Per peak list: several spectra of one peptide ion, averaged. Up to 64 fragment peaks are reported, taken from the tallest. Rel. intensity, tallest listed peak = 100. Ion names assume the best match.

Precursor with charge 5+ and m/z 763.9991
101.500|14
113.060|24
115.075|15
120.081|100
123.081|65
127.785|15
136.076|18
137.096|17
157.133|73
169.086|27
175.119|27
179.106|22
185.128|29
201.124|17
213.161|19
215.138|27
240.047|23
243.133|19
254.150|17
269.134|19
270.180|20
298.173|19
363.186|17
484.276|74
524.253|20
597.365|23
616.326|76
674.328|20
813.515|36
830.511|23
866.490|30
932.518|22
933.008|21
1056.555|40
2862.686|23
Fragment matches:
120.08 F immonium
157.13 a2
185.13 b2
201.12 SL internal
215.14 TL internal
243.13 EL internal
254.15 PGV internal
363.19 y3
484.28 b5
597.37 b6
616.33 y6
674.33 PMFNLA internal
1056.56 y10
Peptide call: AIIDAILN(+0.98)GSLDNAETFTLPMFNLAIPTELPGVDTK [40%] or AIIDAILNGSLDNAETFTLPMFN(+0.98)LAIPTELPGVDTK [10%] or AIIDAILNGSLDN(+0.98)AETFTLPMFNLAIPTELPGVDTK [10%]
Same sequence; the site is what is uncertain.

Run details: Sample species: Escherichia coli. Fragmentation | HCD.